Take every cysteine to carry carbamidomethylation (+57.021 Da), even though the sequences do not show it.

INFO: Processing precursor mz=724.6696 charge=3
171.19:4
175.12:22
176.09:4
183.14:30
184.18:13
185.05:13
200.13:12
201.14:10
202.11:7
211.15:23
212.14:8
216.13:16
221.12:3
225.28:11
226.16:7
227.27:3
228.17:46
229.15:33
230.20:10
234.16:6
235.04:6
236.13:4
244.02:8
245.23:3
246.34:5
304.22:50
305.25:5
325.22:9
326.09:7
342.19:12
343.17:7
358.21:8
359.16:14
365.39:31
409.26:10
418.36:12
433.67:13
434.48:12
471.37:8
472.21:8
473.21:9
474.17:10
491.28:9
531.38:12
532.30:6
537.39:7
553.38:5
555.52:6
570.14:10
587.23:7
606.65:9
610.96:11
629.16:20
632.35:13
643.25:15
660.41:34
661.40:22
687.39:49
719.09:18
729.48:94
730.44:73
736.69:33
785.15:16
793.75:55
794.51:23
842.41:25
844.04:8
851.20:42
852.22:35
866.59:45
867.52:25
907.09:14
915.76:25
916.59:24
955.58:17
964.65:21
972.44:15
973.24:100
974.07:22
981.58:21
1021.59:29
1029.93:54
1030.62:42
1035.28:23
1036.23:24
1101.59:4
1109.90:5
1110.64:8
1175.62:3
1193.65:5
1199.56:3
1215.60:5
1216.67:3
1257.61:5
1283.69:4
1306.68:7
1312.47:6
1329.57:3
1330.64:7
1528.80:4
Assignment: INN[+0.9840]EDNSQFKDHPTLNER (0.50) or IN[+0.9840]NEDNSQFKDHPTLNER (0.30) or INNEDN[+0.9840]SQFKDHPTLNER (0.10) or INNEDNSQ[+0.9840]FKDHPTLNER (0.05)
The peaks do not settle the modification site.
Matched peaks for the leading candidate: 973.24 (y16^2), 729.48 (y6), 793.75 (y13^2), 1029.93 (y17^2), 304.22 (y2), 687.39 (y17^3), 228.17 (b2), 866.59 (y7), 851.20 (y14^2), 736.69 (y12^2), 365.39 (y6^2), 867.52 (y7 13C), 915.76 (y15^2), 211.15 (b2-NH3), 175.12 (y1), 981.58 (y8), 629.16 (y10^2), 719.09 (parent-H2O^3), 632.35 (y5), 418.36 (y3), 531.38 (y4), 200.13 (a2), 610.96 (y15^3), 491.28 (y8^2 or y12^3), 325.22 (b3-H2O), 587.23 (b5), 1306.68 (b11), 555.52 (y9^2)

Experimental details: Biological source: Homo sapiens. Cleavage enzyme: trypsin. Instrument | Orbitrap Fusion Lumos. Fragment tolerance: 0.5 m/z.